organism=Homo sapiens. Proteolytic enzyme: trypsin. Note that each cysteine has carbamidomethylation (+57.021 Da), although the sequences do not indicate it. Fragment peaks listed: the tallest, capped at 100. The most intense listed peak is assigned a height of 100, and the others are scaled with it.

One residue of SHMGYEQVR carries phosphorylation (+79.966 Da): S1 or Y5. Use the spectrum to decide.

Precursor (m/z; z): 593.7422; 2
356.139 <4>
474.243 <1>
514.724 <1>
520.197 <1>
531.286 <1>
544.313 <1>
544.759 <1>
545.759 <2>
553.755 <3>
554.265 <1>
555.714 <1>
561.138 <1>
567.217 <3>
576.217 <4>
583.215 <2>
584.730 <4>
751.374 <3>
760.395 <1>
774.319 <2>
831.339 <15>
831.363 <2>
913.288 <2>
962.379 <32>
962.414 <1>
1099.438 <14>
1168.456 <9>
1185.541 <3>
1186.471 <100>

Assigned site Y5: SHMGY[+79.9663]EQVR. The fragment evidence, y6+ at 831.339, y7+ at 962.379 and y8+ at 1099.438, agrees with Y5 but not with S1.

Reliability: 0.99
Peak assignments: 531.286 = y4+ | 774.319 = y5+ | 831.339 = y6+ | 962.379 = y7+ | 1099.438 = y8+ | 356.139 = b3+ | 913.288 = b7+ | 544.759 = parent-H3PO4++ | 584.730 = parent-H2O++ | 1186.471 = parent+ | 561.138 = int MGY[+79.9663]E